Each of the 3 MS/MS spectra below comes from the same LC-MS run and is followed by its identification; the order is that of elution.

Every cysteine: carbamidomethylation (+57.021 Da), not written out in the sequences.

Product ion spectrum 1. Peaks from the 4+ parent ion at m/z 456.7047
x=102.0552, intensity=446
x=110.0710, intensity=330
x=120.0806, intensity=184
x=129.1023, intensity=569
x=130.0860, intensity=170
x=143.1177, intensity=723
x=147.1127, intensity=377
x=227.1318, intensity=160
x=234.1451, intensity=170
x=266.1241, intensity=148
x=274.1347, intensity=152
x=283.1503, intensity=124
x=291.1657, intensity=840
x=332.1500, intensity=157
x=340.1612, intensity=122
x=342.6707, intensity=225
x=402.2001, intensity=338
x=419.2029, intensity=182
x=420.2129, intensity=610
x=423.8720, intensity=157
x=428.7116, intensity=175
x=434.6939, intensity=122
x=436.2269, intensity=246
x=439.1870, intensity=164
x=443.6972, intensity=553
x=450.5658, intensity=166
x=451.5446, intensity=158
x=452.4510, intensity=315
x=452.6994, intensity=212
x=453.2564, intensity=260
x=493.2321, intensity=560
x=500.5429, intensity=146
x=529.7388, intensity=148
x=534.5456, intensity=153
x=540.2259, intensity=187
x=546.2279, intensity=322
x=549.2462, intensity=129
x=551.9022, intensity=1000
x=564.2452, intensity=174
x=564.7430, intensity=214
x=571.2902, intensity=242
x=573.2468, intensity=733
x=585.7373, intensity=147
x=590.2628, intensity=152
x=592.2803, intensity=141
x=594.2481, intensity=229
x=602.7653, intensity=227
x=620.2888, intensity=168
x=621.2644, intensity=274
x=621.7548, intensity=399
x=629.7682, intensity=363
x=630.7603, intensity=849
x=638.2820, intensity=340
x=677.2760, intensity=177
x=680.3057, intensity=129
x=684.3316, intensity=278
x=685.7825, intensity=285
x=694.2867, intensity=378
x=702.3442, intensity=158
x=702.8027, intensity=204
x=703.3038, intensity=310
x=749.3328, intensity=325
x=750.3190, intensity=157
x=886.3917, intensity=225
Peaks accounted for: 147.11 [y1], 234.15 [y2], 291.17 [y3], 420.21 [y4], 549.25 [y5], 620.29 [y6], 749.33 [y7], 886.39 [y8], 443.70 [y8++], 493.23 [y9++], 573.25 [y10++], 630.76 [y11++], 551.90 [y14+++], 436.23 [b4], 340.16 [b6++], 602.77 [b10++], 638.28 [b11++], 702.80 [b12++], 129.10 [y1-H2O], 130.09 [y1-NH3], 402.20 [y4-H2O], 266.12 [y5-H2O++], 434.69 [y8-H2O++], 564.25 [y10-H2O++], 621.75 [y11-H2O++], 685.78 [y12-H2O++], 419.20 [b4-NH3], 594.25 [b10-NH3++], 629.77 [b11-NH3++], 694.29 [b12-NH3++], 143.12 [a2], 452.45 [p-NH3++++], 102.06 [imm E], 110.07 [imm H], 452.70 [p-NH3++++ isotope], 564.74 [y10-H2O++ isotope], 703.30 [b12++ isotope]
ID: GLHQQDCVHEAEEGSK
Confidence: 0.99

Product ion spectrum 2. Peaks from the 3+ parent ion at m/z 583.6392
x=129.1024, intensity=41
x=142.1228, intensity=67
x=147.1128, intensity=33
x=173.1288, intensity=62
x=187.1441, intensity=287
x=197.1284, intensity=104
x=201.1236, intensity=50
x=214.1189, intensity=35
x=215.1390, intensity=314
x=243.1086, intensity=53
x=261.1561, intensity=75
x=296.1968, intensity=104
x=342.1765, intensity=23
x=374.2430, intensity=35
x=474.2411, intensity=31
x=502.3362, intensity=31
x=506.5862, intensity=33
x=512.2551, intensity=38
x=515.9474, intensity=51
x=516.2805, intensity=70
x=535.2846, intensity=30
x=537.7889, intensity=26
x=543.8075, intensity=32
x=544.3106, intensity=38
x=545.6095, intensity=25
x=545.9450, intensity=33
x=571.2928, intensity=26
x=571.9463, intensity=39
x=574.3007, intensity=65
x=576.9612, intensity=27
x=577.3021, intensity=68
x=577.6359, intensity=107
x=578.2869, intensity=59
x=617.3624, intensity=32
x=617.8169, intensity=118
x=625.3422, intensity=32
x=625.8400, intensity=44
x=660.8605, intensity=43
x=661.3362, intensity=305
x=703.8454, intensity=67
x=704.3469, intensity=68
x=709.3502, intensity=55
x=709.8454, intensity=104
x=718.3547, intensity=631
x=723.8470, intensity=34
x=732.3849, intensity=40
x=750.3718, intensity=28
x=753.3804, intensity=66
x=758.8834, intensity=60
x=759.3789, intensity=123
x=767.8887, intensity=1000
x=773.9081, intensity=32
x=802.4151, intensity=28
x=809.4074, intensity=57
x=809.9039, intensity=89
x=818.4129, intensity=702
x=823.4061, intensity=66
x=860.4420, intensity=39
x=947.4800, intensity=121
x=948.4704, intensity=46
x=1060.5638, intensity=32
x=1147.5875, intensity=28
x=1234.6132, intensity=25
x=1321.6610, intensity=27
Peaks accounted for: 147.11 [y1], 261.16 [y2], 374.24 [y3], 502.34 [y4], 617.36 [y5], 732.38 [y6], 860.44 [y7], 947.48 [y8], 474.24 [y8++], 1060.56 [y9], 1147.59 [y10], 574.30 [y10++], 617.82 [y11++], 1321.66 [y12], 661.34 [y12++], 718.35 [y13++], 767.89 [y14++], 818.41 [y15++], 545.95 [y15+++], 215.14 [b2], 129.10 [y1-H2O], 709.35 [y13-H2O++], 709.85 [y13-NH3++], 758.88 [y14-H2O++], 759.38 [y14-NH3++], 809.41 [y15-H2O++], 809.90 [y15-NH3++], 197.13 [b2-H2O], 296.20 [b3-H2O], 187.14 [a2], 577.64 [p-H2O+++], 173.13 [internal-TV-CO], 201.12 [internal-TV], 214.12 [internal-VN]
ID: ITVNSSSLSQDDKINK
Confidence: 0.99

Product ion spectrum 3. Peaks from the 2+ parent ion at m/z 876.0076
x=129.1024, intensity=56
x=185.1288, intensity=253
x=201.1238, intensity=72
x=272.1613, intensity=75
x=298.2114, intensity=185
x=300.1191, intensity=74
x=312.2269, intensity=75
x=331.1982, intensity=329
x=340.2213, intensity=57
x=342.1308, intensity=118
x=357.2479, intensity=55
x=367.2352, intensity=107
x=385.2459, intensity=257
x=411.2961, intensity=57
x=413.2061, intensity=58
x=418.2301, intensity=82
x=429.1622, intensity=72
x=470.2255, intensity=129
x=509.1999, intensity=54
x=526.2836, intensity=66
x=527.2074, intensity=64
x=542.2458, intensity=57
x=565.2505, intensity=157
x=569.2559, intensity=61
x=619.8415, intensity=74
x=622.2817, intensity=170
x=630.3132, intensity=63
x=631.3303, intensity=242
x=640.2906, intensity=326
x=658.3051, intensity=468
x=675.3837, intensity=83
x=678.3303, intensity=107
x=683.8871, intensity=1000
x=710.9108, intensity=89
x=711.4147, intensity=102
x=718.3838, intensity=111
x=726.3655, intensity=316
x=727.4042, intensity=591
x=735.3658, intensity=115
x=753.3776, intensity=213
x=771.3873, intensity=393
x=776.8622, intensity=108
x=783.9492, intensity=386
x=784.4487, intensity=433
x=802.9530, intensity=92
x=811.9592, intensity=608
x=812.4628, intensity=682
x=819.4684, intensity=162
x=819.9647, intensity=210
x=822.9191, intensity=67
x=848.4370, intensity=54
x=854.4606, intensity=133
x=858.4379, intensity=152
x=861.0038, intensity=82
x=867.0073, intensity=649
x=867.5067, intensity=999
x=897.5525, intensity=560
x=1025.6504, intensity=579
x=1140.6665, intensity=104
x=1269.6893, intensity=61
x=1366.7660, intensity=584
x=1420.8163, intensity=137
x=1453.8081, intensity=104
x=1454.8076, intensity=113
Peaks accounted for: 331.20 [y3], 418.23 [y4], 897.55 [y8], 1025.65 [y9], 1140.67 [y10], 1366.77 [y12], 683.89 [y12++], 1453.81 [y13], 727.40 [y13++], 783.95 [y14++], 819.47 [y15++], 185.13 [b2], 298.21 [b3], 385.25 [b4], 726.37 [b7], 854.46 [b8], 1420.82 [b13], 710.91 [b13++], 802.95 [b15++], 129.10 [y1-H2O], 675.38 [y12-NH3++], 367.24 [b4-H2O], 357.25 [a4], 867.01 [p-H2O++], 201.12 [internal-LS], 272.16 [internal-ALS], 342.13 [internal-PED], 429.16 [internal-SPED], 470.23 [internal-PEDK], 711.41 [b13++ isotope], 784.45 [y14++ isotope], 819.96 [y15++ isotope], 867.51 [p-H2O++ isotope], 1454.81 [y13 isotope]
ID: LALSPEDKPIRLSPSK
Confidence: 0.99

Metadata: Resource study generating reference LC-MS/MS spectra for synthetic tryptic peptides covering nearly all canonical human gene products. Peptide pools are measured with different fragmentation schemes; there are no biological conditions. Experimental condition: run type: standard. Precursor fragmentation: HCD. Source: synthetic peptides.